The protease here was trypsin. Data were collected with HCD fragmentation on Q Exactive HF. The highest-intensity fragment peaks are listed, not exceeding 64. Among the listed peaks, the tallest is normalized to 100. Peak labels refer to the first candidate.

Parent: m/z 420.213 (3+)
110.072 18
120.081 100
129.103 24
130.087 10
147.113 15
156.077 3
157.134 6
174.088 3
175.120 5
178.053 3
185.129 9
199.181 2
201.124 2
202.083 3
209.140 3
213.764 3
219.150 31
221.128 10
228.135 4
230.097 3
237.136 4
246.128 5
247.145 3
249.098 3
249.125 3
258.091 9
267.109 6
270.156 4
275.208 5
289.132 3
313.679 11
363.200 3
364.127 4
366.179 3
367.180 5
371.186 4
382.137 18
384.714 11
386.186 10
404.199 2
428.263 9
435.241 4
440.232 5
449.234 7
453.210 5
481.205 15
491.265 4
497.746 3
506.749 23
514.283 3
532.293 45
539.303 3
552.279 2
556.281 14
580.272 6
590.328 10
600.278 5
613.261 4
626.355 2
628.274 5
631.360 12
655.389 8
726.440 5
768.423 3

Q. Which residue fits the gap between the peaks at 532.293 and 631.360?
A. A residue mass of 99.068, that of valine (V), matches the observed gap of 99.067.

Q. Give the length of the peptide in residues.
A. Residue count: 10.

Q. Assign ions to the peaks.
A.
y1 +K: 147.113
y2 +K: 275.208
y3 +C[Carbamidomethyl]: 435.241
y4 +P: 532.293
y5 +V: 631.360
y6 +H: 768.423
y6++: 384.714
y7++ +E: 449.234
y8++ +D: 506.749
y9++ +V: 556.281
b2 +FV: 247.145
b5 +DEH: 628.274
y1-H2O: 129.103
y1-NH3: 130.087
y4-H2O: 514.283
y7-H2O++: 440.232
y8-H2O++: 497.746
a2: 219.150
a5: 600.278
internal-HV-CO: 209.140
internal-PC[Carbamidomethyl]-CO: 230.097
internal-HV: 237.136
internal-EH-H2O: 249.098
internal-PC[Carbamidomethyl]: 258.091
internal-EH: 267.109
internal-C[Carbamidomethyl]K: 289.132
internal-DEH-H2O: 364.127
internal-EHV: 366.179
internal-DEH: 382.137
internal-PC[Carbamidomethyl]K: 386.186
internal-VDEH: 481.205
immonium H: 110.072
immonium F: 120.081

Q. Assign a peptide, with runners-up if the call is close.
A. FVDEHVPC[Carbamidomethyl]KK (confident, 99%)

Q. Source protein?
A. Uncharacterized protein si:ch211-132g1.3 isoform X1 (si:ch211-132g1.3, A0AC58JFY6), residues 304 to 313.